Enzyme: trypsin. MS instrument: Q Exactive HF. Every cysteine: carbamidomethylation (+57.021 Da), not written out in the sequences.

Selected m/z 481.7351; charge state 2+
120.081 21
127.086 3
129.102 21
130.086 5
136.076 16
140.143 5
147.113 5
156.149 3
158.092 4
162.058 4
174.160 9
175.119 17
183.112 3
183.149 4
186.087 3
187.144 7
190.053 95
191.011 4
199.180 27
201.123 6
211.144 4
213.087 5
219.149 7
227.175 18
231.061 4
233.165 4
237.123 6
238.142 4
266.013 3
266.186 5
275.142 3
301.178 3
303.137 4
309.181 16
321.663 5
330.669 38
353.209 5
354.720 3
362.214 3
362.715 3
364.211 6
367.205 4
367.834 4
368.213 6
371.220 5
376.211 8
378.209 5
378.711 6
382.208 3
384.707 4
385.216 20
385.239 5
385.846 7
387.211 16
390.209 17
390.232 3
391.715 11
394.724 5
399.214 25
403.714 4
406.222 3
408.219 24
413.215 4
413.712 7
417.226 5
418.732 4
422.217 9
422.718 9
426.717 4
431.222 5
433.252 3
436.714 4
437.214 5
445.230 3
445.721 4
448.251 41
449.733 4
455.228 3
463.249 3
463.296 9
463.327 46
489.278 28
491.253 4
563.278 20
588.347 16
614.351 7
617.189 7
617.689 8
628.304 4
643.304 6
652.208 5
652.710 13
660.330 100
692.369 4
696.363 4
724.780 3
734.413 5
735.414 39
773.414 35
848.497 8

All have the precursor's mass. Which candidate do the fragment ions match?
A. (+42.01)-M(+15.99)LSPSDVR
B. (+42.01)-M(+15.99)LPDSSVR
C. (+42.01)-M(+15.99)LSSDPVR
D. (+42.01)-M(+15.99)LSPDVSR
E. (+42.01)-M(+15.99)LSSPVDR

B, that is, (+42.01)-M(+15.99)LPDSSVR. b and y ions matched: 7 for A, 9 for B, 7 for C, 7 for D and 7 for E.

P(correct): 98%
Peak labels: [(660.33, "y6"), (190.05, "b1"), (448.25, "y4"), (330.67, "y6(2+)"), (773.41, "y7"), (563.28, "y5"), (175.12, "y1"), (387.21, "y7(2+)"), (643.30, "y6-NH3"), (321.66, "y6-H2O(2+)"), (378.21, "y7-H2O(2+)"), (431.22, "y4-NH3"), (303.14, "b2"), (162.06, "a1"), (449.73, "prec-CH4SO(2+)"), (158.09, "y1-NH3"), (275.14, "a2")]